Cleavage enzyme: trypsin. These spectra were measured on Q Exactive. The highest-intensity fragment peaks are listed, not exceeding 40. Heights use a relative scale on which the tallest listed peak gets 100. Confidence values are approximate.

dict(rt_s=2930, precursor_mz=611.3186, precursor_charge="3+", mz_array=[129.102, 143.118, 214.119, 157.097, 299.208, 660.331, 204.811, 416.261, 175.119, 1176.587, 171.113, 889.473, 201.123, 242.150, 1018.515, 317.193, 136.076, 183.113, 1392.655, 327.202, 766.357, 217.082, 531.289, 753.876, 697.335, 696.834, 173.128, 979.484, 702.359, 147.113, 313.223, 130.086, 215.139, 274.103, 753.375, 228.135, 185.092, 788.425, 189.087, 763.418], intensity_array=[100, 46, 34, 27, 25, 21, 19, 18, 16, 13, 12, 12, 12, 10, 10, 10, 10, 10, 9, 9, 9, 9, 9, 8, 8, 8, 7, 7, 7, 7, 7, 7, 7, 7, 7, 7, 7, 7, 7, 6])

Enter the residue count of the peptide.
18 residues in total.

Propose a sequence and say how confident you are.
GVGIISEGTETKEDVAAR (confident)

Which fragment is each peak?
129.102 a2+; 143.118 int. GI-CO; 157.097 b2+; 171.113 int. GI; 173.128 int. IS-CO; 175.119 y1+; 183.113 int. IS-H2O; 189.087 int. SE-CO; 201.123 int. IS; 214.119 b3+; 217.082 int. SE; 242.150 int. VAA; 274.103 int. SEG; 299.208 a4+; 317.193 y3+; 327.202 b4+; 416.261 y4+; 531.289 y5+; 660.331 y6+; 696.834 y13++; 697.335 y13++ isotope; 753.375 y14++; 753.876 y14++ isotope; 788.425 y7+; 889.473 y8+; 1018.515 y9+; 1176.587 y11+; 1392.655 y13+